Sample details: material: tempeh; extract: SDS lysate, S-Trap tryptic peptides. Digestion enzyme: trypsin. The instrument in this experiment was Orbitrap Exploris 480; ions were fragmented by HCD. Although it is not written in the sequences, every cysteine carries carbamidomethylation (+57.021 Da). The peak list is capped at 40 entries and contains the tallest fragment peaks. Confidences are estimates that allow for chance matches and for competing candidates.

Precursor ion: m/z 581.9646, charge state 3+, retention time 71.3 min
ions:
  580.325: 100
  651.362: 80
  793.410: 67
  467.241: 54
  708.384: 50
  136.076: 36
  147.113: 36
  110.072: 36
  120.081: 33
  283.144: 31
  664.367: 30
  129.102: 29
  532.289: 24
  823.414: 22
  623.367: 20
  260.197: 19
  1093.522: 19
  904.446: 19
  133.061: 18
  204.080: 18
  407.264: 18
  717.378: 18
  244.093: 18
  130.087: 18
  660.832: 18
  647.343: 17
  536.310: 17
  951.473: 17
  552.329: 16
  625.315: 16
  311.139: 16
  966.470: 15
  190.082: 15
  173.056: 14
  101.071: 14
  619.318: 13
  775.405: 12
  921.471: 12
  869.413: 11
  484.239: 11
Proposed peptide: RFYLAGN(+0.98)QEQEFLK 99%
PTMs: deamidation on N7
Elemental formula: C80H118N20O24
Monoisotopic mass: 1742.8628 Da
Precursor error: +5.3 ppm
Share of listed intensity explained: 80%
Backbone bonds with an ion: 11 of 13
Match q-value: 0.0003
Neutral mass: 1742.872 Da
Order taken from the database: R1-Y3
Fragment assignments: {"immonium Q": 101.071, "immonium F": 120.081, "y_1-18": 129.102, "y_1-17": 130.087, "immonium Y": 136.076, "y_1": 147.113, "internal GN(+0.98)": 173.056, "internal N(+0.98)Q": 244.093, "y_2": 260.197, "internal FY-28": 283.144, "internal FY": 311.139, "y_3": 407.264, "b_3": 467.241, "y_4": 536.310, "a_4": 552.329, "b_4": 580.325, "a_5": 623.367, "y_5-17": 647.343, "b_5": 651.362, "y_5": 664.367, "b_6": 708.384, "y_6-18": 775.405, "y_6": 793.410, "b_7": 823.414, "y_7-17": 904.446, "y_7": 921.471, "b_8": 951.473, "y_9": 1093.522}